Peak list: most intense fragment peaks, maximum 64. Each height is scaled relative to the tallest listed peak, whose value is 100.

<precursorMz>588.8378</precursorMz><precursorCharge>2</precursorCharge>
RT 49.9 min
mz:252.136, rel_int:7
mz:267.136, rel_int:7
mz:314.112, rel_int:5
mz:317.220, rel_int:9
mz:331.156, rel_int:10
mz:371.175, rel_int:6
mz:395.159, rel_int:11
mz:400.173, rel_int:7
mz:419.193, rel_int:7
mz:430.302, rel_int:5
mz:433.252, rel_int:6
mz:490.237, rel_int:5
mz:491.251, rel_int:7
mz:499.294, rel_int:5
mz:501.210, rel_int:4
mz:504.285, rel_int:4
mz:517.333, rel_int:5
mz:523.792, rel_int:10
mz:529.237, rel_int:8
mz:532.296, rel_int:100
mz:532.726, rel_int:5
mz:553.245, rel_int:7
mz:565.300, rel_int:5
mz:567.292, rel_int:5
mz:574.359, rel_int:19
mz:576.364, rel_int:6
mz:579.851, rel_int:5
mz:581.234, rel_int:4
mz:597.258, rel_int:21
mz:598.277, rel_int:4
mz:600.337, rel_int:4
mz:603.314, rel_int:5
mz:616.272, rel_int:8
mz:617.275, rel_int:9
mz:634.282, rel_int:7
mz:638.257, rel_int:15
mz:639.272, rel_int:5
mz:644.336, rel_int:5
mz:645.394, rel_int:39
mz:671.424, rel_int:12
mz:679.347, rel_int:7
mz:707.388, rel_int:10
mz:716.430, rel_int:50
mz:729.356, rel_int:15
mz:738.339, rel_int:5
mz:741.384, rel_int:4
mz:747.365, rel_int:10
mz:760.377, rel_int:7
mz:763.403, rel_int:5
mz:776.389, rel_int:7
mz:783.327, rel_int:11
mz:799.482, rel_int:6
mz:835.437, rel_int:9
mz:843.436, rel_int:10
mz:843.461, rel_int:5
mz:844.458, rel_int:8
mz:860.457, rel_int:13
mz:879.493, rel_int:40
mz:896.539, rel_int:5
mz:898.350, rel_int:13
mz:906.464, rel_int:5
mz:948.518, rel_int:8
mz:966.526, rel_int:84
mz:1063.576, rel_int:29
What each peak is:
- 317.220: y3 +IGK
- 430.302: y4 +I
- 517.333: y5 +S
- 574.359: y6 +G
- 645.394: y7 +A
- 716.430: y8 +A
- 879.493: y9 +Y
- 966.526: y10 +S
- 1063.576: y11 +P
- 532.296: y11(2+)
- 603.314: b6
- 747.365: b8 +GS
- 860.457: b9 +I
- 948.518: y10-H2O
- 729.356: b8-H2O
- 419.193: int PSYA
What it could be:
1. IPSYAAGSIIGK	0.99
PTMs: none
Chemical formula: C54H89N13O16
Precursor error: +5.1 ppm
Matched intensity: 56%
Bonds covered: 9 of 11
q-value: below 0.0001
Precursor neutral mass: 1175.661 Da
Peptide ends: one end was not made by the enzyme

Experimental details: The sample was prepared from Homo sapiens. Sample details: material: cerebral cortex; clinical group: chronic traumatic encephalopathy; extract: sarkosyl-insoluble fraction. Proteins were proteolysed with trypsin. MS instrument: timsTOF Pro.